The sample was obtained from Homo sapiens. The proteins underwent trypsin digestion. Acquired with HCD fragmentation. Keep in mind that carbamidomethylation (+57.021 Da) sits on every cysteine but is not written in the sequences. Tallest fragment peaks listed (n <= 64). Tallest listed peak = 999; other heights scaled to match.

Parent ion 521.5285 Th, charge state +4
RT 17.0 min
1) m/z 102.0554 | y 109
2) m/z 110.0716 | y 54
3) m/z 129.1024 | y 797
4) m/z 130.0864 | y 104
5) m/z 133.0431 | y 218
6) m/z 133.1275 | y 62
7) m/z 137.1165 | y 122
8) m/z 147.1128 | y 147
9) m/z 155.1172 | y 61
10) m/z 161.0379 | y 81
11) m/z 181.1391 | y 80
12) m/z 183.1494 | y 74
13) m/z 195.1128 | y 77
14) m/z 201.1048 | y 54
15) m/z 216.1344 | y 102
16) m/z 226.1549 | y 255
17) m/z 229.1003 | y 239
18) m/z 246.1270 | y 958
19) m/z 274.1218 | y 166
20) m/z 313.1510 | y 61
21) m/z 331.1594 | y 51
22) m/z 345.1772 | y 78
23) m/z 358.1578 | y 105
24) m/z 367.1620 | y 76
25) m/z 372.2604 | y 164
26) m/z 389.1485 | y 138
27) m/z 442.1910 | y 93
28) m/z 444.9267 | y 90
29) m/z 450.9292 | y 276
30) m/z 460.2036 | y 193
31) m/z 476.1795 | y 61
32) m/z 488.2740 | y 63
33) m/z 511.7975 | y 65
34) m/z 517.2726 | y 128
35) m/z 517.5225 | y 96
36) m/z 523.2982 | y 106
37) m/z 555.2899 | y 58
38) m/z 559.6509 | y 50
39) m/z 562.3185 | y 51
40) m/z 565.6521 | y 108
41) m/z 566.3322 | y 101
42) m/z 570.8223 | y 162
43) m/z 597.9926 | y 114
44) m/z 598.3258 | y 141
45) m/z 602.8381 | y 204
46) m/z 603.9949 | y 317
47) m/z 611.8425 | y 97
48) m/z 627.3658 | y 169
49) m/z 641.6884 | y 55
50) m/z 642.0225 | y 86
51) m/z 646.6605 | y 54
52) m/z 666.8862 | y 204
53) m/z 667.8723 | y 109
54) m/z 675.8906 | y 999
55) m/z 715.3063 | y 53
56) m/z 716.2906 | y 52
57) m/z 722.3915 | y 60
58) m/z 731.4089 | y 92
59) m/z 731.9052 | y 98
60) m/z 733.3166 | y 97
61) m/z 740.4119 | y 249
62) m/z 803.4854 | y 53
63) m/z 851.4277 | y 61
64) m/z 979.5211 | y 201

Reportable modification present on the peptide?
Nope.

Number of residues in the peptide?
It contains 17 residues.

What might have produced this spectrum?
CIDSKEPIERPEEKPKK - secure, 99%

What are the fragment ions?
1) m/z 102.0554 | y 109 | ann E immonium
2) m/z 110.0716 | y 54 | ann none
3) m/z 129.1024 | y 797 | ann y1-H2O
4) m/z 130.0864 | y 104 | ann y1-NH3
5) m/z 133.0431 | y 218 | ann a1
6) m/z 133.1275 | y 62 | ann none
7) m/z 137.1165 | y 122 | ann none
8) m/z 147.1128 | y 147 | ann y1
9) m/z 155.1172 | y 61 | ann none
10) m/z 161.0379 | y 81 | ann none
11) m/z 181.1391 | y 80 | ann none
12) m/z 183.1494 | y 74 | ann none
13) m/z 195.1128 | y 77 | ann none
14) m/z 201.1048 | y 54 | ann none
15) m/z 216.1344 | y 102 | ann int(SK)
16) m/z 226.1549 | y 255 | ann int(KP)
17) m/z 229.1003 | y 239 | ann none
18) m/z 246.1270 | y 958 | ann a2
19) m/z 274.1218 | y 166 | ann b2
20) m/z 313.1510 | y 61 | ann int(DSK-H2O)
21) m/z 331.1594 | y 51 | ann int(DSK)
22) m/z 345.1772 | y 78 | ann int(SKE)
23) m/z 358.1578 | y 105 | ann b6-H2O(2+)
24) m/z 367.1620 | y 76 | ann b6(2+)
25) m/z 372.2604 | y 164 | ann y3
26) m/z 389.1485 | y 138 | ann b3
27) m/z 442.1910 | y 93 | ann none
28) m/z 444.9267 | y 90 | ann none
29) m/z 450.9292 | y 276 | ann y11(3+)
30) m/z 460.2036 | y 193 | ann int(DSKE)
31) m/z 476.1795 | y 61 | ann b4
32) m/z 488.2740 | y 63 | ann none
33) m/z 511.7975 | y 65 | ann none
34) m/z 517.2726 | y 128 | ann precursor-NH3(4+)
35) m/z 517.5225 | y 96 | ann precursor-NH3(4+)+i
36) m/z 523.2982 | y 106 | ann none
37) m/z 555.2899 | y 58 | ann none
38) m/z 559.6509 | y 50 | ann none
39) m/z 562.3185 | y 51 | ann none
40) m/z 565.6521 | y 108 | ann y14(3+)
41) m/z 566.3322 | y 101 | ann none
42) m/z 570.8223 | y 162 | ann y9(2+)
43) m/z 597.9926 | y 114 | ann none
44) m/z 598.3258 | y 141 | ann none
45) m/z 602.8381 | y 204 | ann none
46) m/z 603.9949 | y 317 | ann y15(3+)
47) m/z 611.8425 | y 97 | ann none
48) m/z 627.3658 | y 169 | ann y10(2+)
49) m/z 641.6884 | y 55 | ann y16(3+)
50) m/z 642.0225 | y 86 | ann y16(3+)+i
51) m/z 646.6605 | y 54 | ann none
52) m/z 666.8862 | y 204 | ann y11-H2O(2+)
53) m/z 667.8723 | y 109 | ann none
54) m/z 675.8906 | y 999 | ann y11(2+)
55) m/z 715.3063 | y 53 | ann b6-H2O
56) m/z 716.2906 | y 52 | ann b6-NH3
57) m/z 722.3915 | y 60 | ann none
58) m/z 731.4089 | y 92 | ann y12-H2O(2+)
59) m/z 731.9052 | y 98 | ann y12-NH3(2+)
60) m/z 733.3166 | y 97 | ann b6
61) m/z 740.4119 | y 249 | ann y12(2+)
62) m/z 803.4854 | y 53 | ann none
63) m/z 851.4277 | y 61 | ann none
64) m/z 979.5211 | y 201 | ann none